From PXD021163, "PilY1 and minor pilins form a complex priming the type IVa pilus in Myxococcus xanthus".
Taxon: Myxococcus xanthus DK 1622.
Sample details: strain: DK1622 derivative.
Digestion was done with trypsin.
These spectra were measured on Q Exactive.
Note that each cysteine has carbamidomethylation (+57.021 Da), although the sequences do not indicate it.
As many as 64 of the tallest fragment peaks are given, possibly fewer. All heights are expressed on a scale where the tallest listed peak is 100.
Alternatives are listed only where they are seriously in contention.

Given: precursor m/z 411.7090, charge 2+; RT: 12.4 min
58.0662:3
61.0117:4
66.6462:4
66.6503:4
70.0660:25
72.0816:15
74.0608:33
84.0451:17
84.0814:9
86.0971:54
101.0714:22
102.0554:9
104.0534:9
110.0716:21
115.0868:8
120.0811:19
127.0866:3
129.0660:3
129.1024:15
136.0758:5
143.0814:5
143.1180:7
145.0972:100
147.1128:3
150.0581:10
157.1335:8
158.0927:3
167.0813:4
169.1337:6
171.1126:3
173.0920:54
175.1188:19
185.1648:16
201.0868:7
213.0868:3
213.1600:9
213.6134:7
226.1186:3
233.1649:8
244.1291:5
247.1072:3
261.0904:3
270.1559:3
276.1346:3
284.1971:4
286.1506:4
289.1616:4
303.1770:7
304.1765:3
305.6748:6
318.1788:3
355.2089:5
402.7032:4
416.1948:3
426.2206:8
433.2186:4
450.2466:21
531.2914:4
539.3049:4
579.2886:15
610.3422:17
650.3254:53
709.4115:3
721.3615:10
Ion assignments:
175.1188  y1
303.1770  y2
450.2466  y3
579.2886  y4
650.3254  y5
721.3615  y6
173.0920  b2
244.1291  b3
158.0927  y1-17
286.1506  y2-17
433.2186  y3-17
226.1186  b3-18
74.0608  a1
145.0972  a2
402.7032  prec-18(2+)
115.0868  int. AA-28
143.0814  int. AA
201.0868  int. AE
276.1346  int. FQ
84.0451  immonium E-18
101.0714  immonium Q
102.0554  immonium E
120.0811  immonium F
Sequence: TAAEFQR - 99%
Modified residues: none; Monoisotopic mass: 821.4032 Da; Precursor mass error: +0.3 ppm; Intensity explained: 56%; Bond coverage: 6 of 6; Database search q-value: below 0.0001; Taxon: Myxococcus xanthus; Observed mass: 821.403 Da
Likely also present: IVALHGGR, 2+, precursor 411.75. Ions: b2 213.1600, b3 284.1971, y3 289.1616, y4 426.2206, y5 539.3049, y6 610.3422, y7 709.4115